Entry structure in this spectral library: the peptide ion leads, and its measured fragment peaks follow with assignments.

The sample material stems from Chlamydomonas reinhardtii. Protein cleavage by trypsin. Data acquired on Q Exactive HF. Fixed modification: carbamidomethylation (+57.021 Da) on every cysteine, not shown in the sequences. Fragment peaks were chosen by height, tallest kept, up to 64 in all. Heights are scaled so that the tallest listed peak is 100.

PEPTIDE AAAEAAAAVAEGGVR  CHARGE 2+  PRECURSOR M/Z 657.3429
120.081 5
129.102 11
130.086 4
136.076 7
147.112 5
173.092 3
175.119 12 y1
197.128 3
204.134 3
214.117 7 b3
219.136 3
226.119 2
228.134 3
240.135 4
242.151 4 AAV internal
257.124 4
262.151 5
272.125 5 AAE internal
285.155 4 AAAA internal
285.157 3
297.158 4
303.521 6
315.166 4 a4
325.149 4 b4-18
343.161 8 b4
359.167 4
369.178 6
382.209 3
388.230 7 y4
398.207 5
414.199 4 b5
429.272 3
440.217 8
471.286 6
485.239 8 b6
524.266 9
536.225 12
556.276 10 b7
591.272 18
593.739 20
600.273 21
625.386 11
649.275 32
650.349 7
665.318 13
685.318 11
687.377 26 y7
758.416 62 y8
759.880 10
795.410 25
801.465 12
813.417 24
823.373 14
829.451 100 y9
851.399 43
900.487 86 y10
971.530 81 y11
984.462 41
991.473 17
1047.516 62
1144.572 38
1168.453 26
1175.606 26
1315.608 45
Confidence: very high, 99%

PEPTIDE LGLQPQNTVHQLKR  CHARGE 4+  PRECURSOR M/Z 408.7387
110.072 6 immonium H
120.081 5
129.102 6
136.075 3
143.118 5 a2
175.119 12 y1
226.118 5 QP internal
242.150 3 LQ internal
284.198 5 b3
286.171 6
303.214 4 y2
323.691 2
369.198 19
374.215 3
401.890 4
402.228 5
412.256 11 b4
416.298 8 y3
438.579 3
439.231 4
448.259 3
454.235 3
463.274 6
471.265 11
482.286 6
489.779 7 y8-17^2
504.801 6
511.323 4
514.274 4
516.287 3
522.266 3
525.280 11
527.336 4 y4-17
534.302 4
544.357 37 y4
545.283 5
545.798 6
562.305 7
568.312 5
570.378 5
584.819 6
603.291 4
631.285 26
633.310 4
638.358 6
666.367 7 y11-17^2
681.415 100 y5
695.395 7
709.399 6
716.367 6
744.367 18
780.481 10
780.484 7 y6
824.429 7
881.528 8 y7
889.497 4
901.657 5
995.570 19
995.578 20 y8
1106.611 33 y9-17
1185.645 20
1220.681 8
1220.687 16 y10
1314.692 12
Confidence: very high, 99%

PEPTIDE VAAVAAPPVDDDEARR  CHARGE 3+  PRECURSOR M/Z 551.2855
129.102 11
130.086 2
141.102 2
143.081 2
143.118 5 a2
147.112 5
171.113 11 b2
175.119 15 y1
201.125 2
209.104 2
213.087 3
215.139 2
217.081 2
219.136 5
239.095 5
242.150 9 b3
246.155 2
258.154 4
268.166 2
271.144 6
275.171 3
290.081 8
294.666 3
297.119 3
299.062 3
312.666 3
323.170 3
356.194 4
361.116 3
362.203 5
381.184 3 y6^2
393.248 3
409.211 8
436.225 4
460.252 5
463.229 2
469.387 3
503.438 6
534.971 20
536.756 16 y9^2
561.288 8
590.300 8
599.305 8
617.312 9
646.330 17 y5
716.368 30
733.357 14
745.394 14
754.384 13
779.479 24
780.931 16
885.424 15
891.473 20
903.469 28
971.504 18
985.468 18
1036.623 100
1099.613 58
1101.596 93
1152.536 27 y10-17
1169.549 74 y10
1240.585 30 y11
1311.623 30 y12
1591.916 76
Confidence: very high, 99%

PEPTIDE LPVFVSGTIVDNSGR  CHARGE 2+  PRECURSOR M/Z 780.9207
129.102 1
175.119 2 y1
197.128 2 PV internal
211.144 2 b2
213.088 1
244.167 1
310.212 2 b3
344.196 3 PVF internal
433.215 4 y4
505.668 2
506.276 2
899.400 5
918.465 13 y9
1005.497 51 y10
1104.555 26 y11
1179.526 13
1251.611 30
1295.649 3
1350.711 14 y13
1496.695 100
Confidence: very high, 99%

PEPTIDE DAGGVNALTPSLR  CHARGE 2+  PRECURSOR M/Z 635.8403
120.081 7
129.102 11
130.086 2
136.076 11
147.113 8
159.084 5
175.119 16 y1
182.082 3
192.015 2
210.026 5
215.138 2
219.113 2
219.136 3
226.118 4
226.157 2
240.134 3
242.151 3
245.077 5
245.126 2
260.198 7
263.102 13
269.128 2
277.153 2
285.229 3
289.163 2
294.182 4
301.114 12 b4
309.154 2
313.187 2
315.177 2
329.191 3
338.182 6
342.173 4
345.233 3
349.189 4
355.160 4
359.203 6
372.188 4
374.119 5
376.188 9
381.230 2
433.157 3
448.253 5
455.265 6 y4-17
472.290 13 y4
506.273 9
520.256 7
535.054 4
571.352 7
573.335 22 y5
605.286 7
618.274 14
620.332 9
655.332 17
686.422 29 y6
694.346 10
732.400 9
757.457 22 y7
783.381 35
826.446 13
838.908 13
871.499 100 y8
930.515 14
1505.792 40
Confidence: very high, 99%